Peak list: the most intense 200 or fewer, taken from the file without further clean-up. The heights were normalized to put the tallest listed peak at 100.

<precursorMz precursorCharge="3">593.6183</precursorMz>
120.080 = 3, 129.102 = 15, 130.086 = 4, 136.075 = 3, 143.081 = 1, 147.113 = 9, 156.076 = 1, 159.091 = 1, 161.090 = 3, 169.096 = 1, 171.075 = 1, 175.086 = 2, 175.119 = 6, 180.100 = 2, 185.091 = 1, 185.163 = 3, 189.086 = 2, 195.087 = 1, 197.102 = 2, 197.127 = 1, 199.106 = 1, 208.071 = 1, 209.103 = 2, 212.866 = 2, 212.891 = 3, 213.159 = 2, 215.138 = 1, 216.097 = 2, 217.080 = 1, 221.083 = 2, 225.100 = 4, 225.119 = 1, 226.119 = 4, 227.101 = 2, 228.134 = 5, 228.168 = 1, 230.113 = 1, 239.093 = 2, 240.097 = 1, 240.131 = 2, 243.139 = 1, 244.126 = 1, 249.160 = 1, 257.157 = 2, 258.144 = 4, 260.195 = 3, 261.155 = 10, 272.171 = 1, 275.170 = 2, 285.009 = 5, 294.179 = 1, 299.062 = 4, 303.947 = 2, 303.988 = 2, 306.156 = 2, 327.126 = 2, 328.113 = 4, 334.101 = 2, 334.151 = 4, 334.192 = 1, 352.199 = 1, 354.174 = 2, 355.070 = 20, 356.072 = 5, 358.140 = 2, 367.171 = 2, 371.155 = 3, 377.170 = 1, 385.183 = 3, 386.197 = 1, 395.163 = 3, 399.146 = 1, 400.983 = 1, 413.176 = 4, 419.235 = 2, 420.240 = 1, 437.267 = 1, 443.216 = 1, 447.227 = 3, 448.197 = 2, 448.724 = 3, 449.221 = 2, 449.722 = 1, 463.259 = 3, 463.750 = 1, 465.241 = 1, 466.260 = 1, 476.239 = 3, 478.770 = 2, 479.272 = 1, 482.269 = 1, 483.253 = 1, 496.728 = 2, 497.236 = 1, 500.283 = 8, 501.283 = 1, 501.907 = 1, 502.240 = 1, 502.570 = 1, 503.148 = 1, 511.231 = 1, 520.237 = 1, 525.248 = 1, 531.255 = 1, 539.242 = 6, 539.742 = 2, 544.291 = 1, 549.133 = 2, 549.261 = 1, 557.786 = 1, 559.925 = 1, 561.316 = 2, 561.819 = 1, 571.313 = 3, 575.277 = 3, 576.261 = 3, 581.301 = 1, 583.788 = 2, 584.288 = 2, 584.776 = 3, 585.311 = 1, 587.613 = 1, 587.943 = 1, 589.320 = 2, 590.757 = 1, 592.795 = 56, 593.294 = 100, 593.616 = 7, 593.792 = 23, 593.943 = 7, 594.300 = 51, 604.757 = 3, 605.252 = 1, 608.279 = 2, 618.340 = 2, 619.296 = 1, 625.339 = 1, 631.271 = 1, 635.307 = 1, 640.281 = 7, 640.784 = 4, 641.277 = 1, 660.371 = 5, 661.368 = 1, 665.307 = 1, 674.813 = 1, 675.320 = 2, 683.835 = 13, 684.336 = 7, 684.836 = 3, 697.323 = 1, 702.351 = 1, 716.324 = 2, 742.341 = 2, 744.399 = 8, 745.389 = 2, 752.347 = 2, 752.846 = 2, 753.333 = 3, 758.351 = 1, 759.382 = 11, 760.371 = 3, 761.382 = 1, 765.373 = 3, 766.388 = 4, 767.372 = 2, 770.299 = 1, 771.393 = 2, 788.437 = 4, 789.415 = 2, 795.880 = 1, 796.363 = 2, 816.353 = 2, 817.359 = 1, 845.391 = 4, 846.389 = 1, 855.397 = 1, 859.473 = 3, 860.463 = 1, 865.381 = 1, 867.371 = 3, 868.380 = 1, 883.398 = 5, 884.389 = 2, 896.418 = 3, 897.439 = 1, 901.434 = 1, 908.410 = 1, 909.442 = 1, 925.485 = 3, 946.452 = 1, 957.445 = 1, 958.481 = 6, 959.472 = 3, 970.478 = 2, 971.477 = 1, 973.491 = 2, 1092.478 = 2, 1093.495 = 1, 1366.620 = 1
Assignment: TSSHPEMLHGMAPQQK (high)
Chemical formula: C74H119N23O24S2 | Precursor mass error: +5.1 ppm | Intensity explained: 22% | Bonds covered: 11 of 15 | Protein: Muscular LMNA-interacting protein (MLIP, Q5VWP3) | Taxon: Homo sapiens | Neutral mass: 1777.833 Da
Fragment matches: y1-H2O (129.102), y1-NH3 (130.086), y1 (147.113), a2 (161.090), b2-H2O (171.075), b2 (189.086), y2-NH3 (258.144), y2 (275.170), internal PQQ (354.174), internal PEM (358.140), a4 (385.183), b4-H2O (395.163), b4 (413.176), y8++ (448.724), y8++ isotope (449.221), y8++ 2nd isotope (449.722), y4-H2O (482.269), y4-NH3 (483.253), y4 (500.283), y4 isotope (501.283), y13+++ (501.907), y13+++ isotope (502.240), y13+++ 2nd isotope (502.570), internal EMLH (511.231), b10++ (539.242), b10++ isotope (539.742), y5 (571.313), p-H2O+++ (587.613), p-NH3+++ (587.943), p+++ (593.616), b11++ (604.757), b12-H2O++ (631.271), y11++ (635.307), b12++ (640.281), b12++ isotope (640.784), internal PEMLHG (665.307), y12-NH3++ (675.320), y12++ (683.835), y12++ isotope (684.336), y12++ 2nd isotope (684.836), y6 (702.351), y7 (759.382), y14++ (795.880), a8 (855.397), b8-H2O (865.381), b8 (883.398)

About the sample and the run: Sampled organism(s): Homo sapiens. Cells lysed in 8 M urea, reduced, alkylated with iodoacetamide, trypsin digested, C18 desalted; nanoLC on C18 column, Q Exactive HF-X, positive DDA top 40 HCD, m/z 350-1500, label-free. The sample: strain: RD cell line; EV-A71 strain H; material: cells; medium: DMEM with 2% FBS; treatment: EV-A71 infection + Pien Tze Huang; dose: 20 µg/mL Pien Tze Huang; MOI 0.01; time: 24 h. Protease used: trypsin. Fragmentation | HCD.